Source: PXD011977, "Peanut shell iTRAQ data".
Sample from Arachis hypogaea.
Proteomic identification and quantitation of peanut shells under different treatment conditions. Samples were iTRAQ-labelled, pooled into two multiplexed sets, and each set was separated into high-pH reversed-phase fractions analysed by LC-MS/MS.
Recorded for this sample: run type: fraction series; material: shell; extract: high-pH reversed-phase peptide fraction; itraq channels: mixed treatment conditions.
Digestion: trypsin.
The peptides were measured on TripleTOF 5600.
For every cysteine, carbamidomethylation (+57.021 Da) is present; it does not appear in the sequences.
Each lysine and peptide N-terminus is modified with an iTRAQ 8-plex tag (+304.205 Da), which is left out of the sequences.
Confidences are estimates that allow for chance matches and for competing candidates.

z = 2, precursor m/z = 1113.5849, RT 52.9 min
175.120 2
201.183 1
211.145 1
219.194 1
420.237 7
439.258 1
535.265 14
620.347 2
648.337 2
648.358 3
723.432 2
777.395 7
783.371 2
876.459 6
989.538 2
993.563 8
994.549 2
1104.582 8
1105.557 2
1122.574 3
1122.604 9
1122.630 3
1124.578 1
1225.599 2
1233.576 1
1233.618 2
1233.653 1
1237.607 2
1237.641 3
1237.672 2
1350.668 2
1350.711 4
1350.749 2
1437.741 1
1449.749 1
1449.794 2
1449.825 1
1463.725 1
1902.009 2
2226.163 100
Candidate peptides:
1. DDIEVLDEPLYANFLR (99%)
Modifications: only the fixed ones
Calculated mass: 2225.1523 Da
Precursor mass error: +1.3 ppm
Share of listed intensity explained: 83%
Backbone bonds with an ion: 10 of 15
Measured neutral mass: 2225.155 Da
Order not fixed by the main ion series: P9-Y11, A12-L15
Fragment assignments: 175.120 = y1; 420.237 = b1; 535.265 = b2; 620.347 = y5; 648.358 = b3; 777.395 = b4; 876.459 = b5; 989.538 = b6; 993.563 = y8; 1104.582 = b7; 1105.557 = y9-NH3; 1122.604 = y9; 1233.618 = b8; 1237.607 = y10; 1350.711 = y11; 1449.794 = y12; 2226.163 = precursor